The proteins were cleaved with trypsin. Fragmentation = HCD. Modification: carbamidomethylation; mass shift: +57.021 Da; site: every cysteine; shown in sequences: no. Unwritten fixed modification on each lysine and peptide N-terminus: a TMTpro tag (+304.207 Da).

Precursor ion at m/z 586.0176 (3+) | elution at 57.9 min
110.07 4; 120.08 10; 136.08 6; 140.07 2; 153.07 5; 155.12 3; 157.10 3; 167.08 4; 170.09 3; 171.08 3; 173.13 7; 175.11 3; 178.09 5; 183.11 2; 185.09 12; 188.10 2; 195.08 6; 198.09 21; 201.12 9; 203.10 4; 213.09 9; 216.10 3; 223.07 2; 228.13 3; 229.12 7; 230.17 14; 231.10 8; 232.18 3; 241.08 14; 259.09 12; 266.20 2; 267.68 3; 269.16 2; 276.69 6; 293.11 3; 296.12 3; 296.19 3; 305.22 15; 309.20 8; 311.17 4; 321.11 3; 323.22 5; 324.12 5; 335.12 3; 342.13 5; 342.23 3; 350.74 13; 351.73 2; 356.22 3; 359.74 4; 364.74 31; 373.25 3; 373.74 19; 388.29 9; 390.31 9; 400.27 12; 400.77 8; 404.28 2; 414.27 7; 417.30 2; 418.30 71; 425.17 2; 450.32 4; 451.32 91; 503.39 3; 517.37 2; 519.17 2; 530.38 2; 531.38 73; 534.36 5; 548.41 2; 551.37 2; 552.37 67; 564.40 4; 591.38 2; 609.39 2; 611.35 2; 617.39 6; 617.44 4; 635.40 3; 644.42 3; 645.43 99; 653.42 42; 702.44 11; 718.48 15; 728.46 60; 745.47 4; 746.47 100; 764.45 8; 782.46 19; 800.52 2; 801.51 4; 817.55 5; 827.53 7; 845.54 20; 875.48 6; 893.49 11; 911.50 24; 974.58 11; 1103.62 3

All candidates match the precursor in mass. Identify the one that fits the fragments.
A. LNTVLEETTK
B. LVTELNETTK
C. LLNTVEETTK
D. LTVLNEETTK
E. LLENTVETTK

LLNTVEETTK, candidate C.

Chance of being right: 99%
Assignments: b(4) at 746.47; b(3) at 645.43; y(1) at 451.32; b(2) at 531.38; b(1) at 418.30; y(2) at 552.37; b(4)-H2O at 728.46; y(3) at 653.42; y(5) at 911.50; internal NT-H2O at 198.09; b(5) at 845.54; y(4) at 782.46; intact tag at 305.22; a(4) at 718.48; internal EE-H2O at 241.08; internal EE at 259.09; internal TT-H2O at 185.09; b(6) at 974.58; y(5)-H2O at 893.49; internal TV at 201.12; a(1) at 390.31; internal ET-H2O at 213.09; internal ET at 231.10; y(4)-H2O at 764.45; internal TV-CO at 173.13; b(5)-H2O at 827.53; internal VE at 229.12; y(2)^2+ at 276.69; a(5) at 817.55; y(2)-H2O at 534.36; internal TT at 203.10; a(3) at 617.44; internal LN at 228.13; a(2) at 503.39; y(3)-H2O at 635.40; y(2)-H2O^2+ at 267.68; internal TT-CO at 175.11; b(7) at 1103.62; internal NT at 216.10; internal NT-CO at 188.10; internal TV-H2O at 183.11